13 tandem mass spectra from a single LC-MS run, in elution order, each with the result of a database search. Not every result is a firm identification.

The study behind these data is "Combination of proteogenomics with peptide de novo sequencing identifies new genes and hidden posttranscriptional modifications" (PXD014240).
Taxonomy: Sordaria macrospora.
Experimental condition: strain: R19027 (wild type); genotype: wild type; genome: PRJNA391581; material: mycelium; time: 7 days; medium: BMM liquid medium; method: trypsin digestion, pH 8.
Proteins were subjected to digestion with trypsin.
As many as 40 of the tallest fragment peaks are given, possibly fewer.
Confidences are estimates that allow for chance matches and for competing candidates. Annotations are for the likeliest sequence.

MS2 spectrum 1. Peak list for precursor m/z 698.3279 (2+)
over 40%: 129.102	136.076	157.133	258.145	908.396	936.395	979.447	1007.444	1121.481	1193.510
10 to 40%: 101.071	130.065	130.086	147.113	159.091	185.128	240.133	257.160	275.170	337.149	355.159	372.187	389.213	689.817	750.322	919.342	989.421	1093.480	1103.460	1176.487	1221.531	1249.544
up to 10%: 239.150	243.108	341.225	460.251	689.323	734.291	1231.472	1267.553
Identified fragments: none made
Call: unassigned

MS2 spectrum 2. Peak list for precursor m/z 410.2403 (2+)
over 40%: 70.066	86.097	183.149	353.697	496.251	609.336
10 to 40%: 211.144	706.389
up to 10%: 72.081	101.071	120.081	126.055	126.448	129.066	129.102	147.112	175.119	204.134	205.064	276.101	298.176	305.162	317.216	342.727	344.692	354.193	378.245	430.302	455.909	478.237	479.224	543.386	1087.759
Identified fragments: 175.119 y1+ | 496.251 y4+ | 609.336 y5+ | 706.389 y6+ | 353.697 y6++ | 211.144 b2+ | 305.162 y2-NH3+ | 478.237 y4-H2O+ | 479.224 y4-NH3+ | 344.692 y6-H2O++ | 183.149 a2+ | 298.176 int PIS | 70.066 imm P | 86.097 imm L/I | 120.081 imm F
Call: LPISSFR (fair, 70%)
Likely interfering peptide: AGM(ox)IILGK, charge 2, m/z 409.74; its peaks: 129.066 b2+ | 147.112 y1+ | 204.134 y2+ | 276.101 b3+ | 317.216 y3+ | 430.302 y4+ | 543.386 y5+

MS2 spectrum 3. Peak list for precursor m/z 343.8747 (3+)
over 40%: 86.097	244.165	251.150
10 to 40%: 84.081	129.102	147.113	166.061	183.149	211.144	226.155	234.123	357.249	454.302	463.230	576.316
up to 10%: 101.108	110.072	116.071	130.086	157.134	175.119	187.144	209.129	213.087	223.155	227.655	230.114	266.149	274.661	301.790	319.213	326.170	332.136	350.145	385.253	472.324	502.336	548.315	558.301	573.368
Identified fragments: 147.113 y1+ | 244.165 y2+ | 357.249 y3+ | 129.102 y1-H2O+ | 130.086 y1-NH3+ | 226.155 y2-H2O+ | 101.108 a1+ | 84.081 imm K-NH3 | 86.097 imm L/I
Call: KEWKTLPK (tentative, 45%)

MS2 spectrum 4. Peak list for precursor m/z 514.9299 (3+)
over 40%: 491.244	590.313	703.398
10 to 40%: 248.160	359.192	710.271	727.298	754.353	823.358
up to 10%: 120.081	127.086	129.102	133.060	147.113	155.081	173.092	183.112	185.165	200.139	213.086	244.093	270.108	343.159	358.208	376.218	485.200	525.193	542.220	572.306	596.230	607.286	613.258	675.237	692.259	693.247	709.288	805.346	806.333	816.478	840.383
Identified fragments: none made
Call: no confident match

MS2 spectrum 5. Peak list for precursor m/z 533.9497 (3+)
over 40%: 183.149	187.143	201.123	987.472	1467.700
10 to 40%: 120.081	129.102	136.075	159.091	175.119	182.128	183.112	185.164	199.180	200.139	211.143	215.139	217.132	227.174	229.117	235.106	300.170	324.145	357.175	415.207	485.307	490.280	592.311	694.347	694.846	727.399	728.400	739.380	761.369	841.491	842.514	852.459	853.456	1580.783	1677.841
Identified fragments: none made
Call: unknown

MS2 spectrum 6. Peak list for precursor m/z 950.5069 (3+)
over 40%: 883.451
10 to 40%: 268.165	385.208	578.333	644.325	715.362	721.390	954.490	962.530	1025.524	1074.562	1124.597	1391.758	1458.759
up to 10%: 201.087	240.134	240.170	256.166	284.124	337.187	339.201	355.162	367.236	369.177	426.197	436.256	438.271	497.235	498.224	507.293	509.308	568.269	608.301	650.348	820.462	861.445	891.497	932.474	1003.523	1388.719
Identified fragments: none made
Call: not identified

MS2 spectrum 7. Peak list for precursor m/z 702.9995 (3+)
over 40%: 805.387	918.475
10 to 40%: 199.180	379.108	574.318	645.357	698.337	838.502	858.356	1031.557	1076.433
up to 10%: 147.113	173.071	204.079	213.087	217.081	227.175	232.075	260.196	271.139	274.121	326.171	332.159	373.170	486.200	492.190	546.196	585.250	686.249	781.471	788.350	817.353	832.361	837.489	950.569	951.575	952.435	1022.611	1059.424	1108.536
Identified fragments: none made
Call: no reliable match

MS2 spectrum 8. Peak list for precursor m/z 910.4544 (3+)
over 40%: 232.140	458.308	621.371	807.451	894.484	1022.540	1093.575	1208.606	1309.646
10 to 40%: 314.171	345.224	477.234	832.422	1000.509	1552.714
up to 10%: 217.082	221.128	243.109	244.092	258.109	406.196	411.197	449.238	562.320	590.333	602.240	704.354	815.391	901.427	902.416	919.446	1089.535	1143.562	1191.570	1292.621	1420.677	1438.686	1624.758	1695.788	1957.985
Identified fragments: none made
Call: no reliable match

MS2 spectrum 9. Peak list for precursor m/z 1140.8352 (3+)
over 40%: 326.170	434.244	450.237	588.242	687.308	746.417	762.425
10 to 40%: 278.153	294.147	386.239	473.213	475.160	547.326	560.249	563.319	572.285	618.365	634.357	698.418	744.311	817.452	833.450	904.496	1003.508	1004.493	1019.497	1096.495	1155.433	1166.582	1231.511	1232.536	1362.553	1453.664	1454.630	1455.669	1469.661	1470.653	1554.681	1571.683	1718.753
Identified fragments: none made
Call: unknown

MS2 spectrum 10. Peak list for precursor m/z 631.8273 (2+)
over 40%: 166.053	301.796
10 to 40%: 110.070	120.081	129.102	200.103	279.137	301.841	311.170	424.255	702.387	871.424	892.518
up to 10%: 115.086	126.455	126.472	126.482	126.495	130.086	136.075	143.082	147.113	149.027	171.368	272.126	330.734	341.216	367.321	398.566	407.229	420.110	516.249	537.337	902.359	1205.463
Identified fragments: none made
Call: unidentified

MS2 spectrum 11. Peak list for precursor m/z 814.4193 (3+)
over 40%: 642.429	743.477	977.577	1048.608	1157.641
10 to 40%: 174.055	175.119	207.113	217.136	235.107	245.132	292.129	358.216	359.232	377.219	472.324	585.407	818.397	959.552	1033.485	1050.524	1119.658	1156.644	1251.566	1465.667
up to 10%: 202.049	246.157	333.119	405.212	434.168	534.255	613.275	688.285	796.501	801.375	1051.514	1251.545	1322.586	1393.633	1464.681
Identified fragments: none made
Call: unidentified

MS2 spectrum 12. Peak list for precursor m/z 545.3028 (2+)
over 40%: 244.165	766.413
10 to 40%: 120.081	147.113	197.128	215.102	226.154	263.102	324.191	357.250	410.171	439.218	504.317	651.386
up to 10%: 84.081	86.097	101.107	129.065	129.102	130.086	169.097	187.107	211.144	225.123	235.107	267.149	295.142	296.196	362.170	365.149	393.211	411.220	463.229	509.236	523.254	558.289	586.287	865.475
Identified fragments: 147.113 y1+ | 439.218 y3+ | 586.287 y4+ | 504.317 b4+ | 651.386 b5+ | 129.102 y1-H2O+ | 130.086 y1-NH3+ | 84.081 imm K-NH3 | 86.097 imm L/I | 101.107 imm K | 120.081 imm F
Call: YVKLFYEK (speculative, 30%)

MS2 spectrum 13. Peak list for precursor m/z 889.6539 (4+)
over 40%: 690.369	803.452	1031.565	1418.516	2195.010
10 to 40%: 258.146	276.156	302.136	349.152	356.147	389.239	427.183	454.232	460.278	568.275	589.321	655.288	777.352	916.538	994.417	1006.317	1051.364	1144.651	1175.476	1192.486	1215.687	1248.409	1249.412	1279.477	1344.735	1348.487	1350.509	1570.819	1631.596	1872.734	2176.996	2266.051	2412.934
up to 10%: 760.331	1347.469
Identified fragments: none made
Call: unknown